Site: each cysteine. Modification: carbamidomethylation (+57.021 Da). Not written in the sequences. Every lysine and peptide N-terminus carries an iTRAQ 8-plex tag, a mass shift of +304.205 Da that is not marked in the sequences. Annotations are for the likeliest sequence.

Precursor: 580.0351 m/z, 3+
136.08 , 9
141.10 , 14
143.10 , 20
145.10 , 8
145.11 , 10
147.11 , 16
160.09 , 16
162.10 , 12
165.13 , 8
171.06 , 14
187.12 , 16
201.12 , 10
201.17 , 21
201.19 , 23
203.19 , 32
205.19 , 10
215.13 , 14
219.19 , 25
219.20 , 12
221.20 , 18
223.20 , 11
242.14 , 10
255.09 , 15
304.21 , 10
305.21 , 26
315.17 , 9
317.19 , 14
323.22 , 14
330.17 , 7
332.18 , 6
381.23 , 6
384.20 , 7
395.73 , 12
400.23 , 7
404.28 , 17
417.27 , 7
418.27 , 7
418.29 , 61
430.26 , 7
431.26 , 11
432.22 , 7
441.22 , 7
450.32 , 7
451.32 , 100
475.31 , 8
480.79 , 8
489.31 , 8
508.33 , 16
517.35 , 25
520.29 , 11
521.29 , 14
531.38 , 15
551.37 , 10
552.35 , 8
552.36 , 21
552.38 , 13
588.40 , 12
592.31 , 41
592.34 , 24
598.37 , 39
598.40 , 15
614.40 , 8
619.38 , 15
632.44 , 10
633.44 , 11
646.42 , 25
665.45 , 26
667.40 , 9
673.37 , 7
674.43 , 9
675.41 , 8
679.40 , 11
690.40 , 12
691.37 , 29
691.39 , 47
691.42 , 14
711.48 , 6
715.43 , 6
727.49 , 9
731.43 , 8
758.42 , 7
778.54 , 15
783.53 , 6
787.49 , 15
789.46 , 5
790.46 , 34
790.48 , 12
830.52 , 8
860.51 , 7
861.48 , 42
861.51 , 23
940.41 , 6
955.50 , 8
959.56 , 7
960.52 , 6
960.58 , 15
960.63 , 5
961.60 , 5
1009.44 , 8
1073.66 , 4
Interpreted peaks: 451.32 -> y1 +K, 552.36 -> y2 +T, 665.45 -> y3 +L, 778.54 -> y4 +L, 521.29 -> b2 +SE, 691.39 -> b4 +AV, 790.46 -> b5 +V, 861.51 -> b6 +A, 960.58 -> b7 +V, 1073.66 -> b8 +L, 673.37 -> b4-18, 305.21 -> whole tag
Assignment: SEAVVAVLLTK
Reliability: firm, 99%
Monoisotopic mass: 1737.0861 Da; Error: -1.5 ppm; Protein's organism: Mus musculus; Measured neutral mass: 1737.083 Da; Residues the ladder does not order: S1-E2, A3-V4

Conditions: The sample is from Mus musculus. Sample conditions: material: cultured fibroblast cells; time: 24 h treatment; medium: DMEM with 10% fetal bovine serum; mixed in run: normal NIH-3T3 and Ras-transformed NIH-3T3 cells treated with vehicle (DMSO), geldanamycin, PU-H71 or pochoxime A. Peptides were generated by digestion with trypsin. Mass spectrometer: TripleTOF 5600.